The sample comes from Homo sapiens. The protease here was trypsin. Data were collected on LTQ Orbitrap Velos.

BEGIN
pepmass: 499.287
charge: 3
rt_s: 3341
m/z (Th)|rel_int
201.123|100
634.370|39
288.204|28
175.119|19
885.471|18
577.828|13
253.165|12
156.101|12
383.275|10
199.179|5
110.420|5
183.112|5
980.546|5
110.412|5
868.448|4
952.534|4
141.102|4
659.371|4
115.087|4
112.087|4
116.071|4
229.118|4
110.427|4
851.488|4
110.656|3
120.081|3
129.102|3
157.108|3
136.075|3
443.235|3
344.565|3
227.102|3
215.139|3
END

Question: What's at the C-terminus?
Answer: R, that is, arginine.

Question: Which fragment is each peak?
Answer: 175.119 (y1); 288.204 (y2); 659.371 (y5); 885.471 (y7); 443.235 (y7(2+)); 577.828 (y9(2+)); 634.370 (y10(2+)); 229.118 (b2); 157.108 (y1-18); 868.448 (y7-17); 201.123 (a2); 227.102 (int(PE)); 383.275 (int(LLR)); 112.087 (imm. R-17)

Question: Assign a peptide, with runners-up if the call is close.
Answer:
  DILLRPELEELR	0.99

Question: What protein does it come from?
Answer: NADH-cytochrome b5 reductase 3 (CYB5R3, P00387), residues 215 to 226.

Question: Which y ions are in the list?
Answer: y1, y2, y5, y7, y9 and y10.

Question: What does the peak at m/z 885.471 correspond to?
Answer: For m/z 885.471, the assignment is y7: the last 7 residues (PELEELR), charge 1+.